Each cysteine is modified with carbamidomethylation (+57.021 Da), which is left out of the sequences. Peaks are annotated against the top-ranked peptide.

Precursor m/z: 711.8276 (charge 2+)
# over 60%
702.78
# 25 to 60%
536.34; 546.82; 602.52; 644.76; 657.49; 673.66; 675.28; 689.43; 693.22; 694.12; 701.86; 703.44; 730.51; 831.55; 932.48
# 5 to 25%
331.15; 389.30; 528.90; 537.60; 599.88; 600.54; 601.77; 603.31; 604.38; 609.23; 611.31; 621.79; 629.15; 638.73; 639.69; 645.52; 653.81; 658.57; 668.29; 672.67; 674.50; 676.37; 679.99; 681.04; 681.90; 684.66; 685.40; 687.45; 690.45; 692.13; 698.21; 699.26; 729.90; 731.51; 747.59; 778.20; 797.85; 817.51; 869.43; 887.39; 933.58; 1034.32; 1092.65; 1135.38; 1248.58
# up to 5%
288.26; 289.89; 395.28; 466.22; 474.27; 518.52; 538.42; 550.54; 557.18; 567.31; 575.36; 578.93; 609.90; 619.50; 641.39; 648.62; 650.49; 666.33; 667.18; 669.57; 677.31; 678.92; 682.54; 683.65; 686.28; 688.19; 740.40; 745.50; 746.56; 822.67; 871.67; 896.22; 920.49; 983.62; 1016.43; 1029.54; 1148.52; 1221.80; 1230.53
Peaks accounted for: y2 +LR (288.26); y3 +T (389.30); y4 +F (536.34); y5 +H (673.66); y6 +G (730.51); y7 +T (831.55); y8 +T (932.48); y9 +C (1092.65); y9++ (546.82); y10++ +E (611.31); y11++ +N (668.29); b3 +SNE (331.15); b6 +CTT (693.22); b8 +GH (887.39); b9 +F (1034.32); b10 +T (1135.38); b11 +L (1248.58); y10-H2O++ (602.52); b4-NH3 (474.27); b5-NH3 (575.36); b6-H2O (675.28); b8-H2O (869.43); b9-H2O (1016.43); b11-H2O (1230.53); precursor-H2O++ (702.78); y5 iso1 (674.50); y6 iso1 (731.51); y8 iso1 (933.58)
Top candidate: SNECTTGHFTLR
ID confidence: firm, 99%
Chemical formula: C58H91N19O21S
Precursor mass error: +3.4 ppm
Share of listed intensity explained: 50%
Backbone bonds with an ion: 11 of 11
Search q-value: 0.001
Protein: Hydroxyacylglutathione hydrolase, mitochondrial (GLO4, Q12320)
Taxon: Saccharomyces cerevisiae
Measured neutral mass: 1421.641 Da
Stretches of unproven order: none

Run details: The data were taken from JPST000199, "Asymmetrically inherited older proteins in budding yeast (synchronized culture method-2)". The specimen is from Saccharomyces cerevisiae. Sample conditions: run type: fraction series; material: daughter cells; time: one synchronized cell cycle from virgin G1 cells; fraction: 15. Digestion protease: trypsin. Instrument: LTQ Orbitrap. Expect fragment mass errors of up to 0.5 m/z.